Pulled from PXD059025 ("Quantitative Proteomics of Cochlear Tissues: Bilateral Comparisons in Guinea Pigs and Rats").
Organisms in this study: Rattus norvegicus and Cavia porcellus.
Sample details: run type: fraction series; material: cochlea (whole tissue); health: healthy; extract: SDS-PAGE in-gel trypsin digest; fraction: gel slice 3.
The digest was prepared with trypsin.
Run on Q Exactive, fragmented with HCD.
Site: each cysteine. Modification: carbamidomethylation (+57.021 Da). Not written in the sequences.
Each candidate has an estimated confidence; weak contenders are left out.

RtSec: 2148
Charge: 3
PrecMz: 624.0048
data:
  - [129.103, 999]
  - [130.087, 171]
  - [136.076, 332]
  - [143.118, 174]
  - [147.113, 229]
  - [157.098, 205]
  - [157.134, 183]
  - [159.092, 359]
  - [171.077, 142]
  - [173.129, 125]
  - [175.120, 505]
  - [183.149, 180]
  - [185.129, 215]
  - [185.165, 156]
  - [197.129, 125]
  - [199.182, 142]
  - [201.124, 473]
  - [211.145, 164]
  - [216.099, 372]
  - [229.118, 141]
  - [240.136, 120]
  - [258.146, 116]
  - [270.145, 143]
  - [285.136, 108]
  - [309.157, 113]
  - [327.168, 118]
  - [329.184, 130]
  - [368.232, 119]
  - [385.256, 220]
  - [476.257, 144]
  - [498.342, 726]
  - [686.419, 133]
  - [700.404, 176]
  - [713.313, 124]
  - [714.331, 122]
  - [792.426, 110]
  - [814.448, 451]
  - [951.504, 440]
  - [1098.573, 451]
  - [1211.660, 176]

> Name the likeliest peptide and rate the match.
1. GVTSVSQIFHNSDLPIR (firm, 99%)

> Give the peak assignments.
129.103 (a2), 157.098 (b2), 173.129 (internal VT-CO), 175.120 (y1), 183.149 (internal LP-CO), 201.124 (internal VT), 211.145 (internal LP), 216.099 (internal SQ), 229.118 (internal DL), 240.136 (b3-H2O), 258.146 (b3), 285.136 (internal FH), 327.168 (b4-H2O), 329.184 (internal SQI), 368.232 (y3-NH3), 385.256 (y3), 476.257 (y8++), 498.342 (y4), 700.404 (y6), 814.448 (y7), 951.504 (y8), 1098.573 (y9), 1211.660 (y10)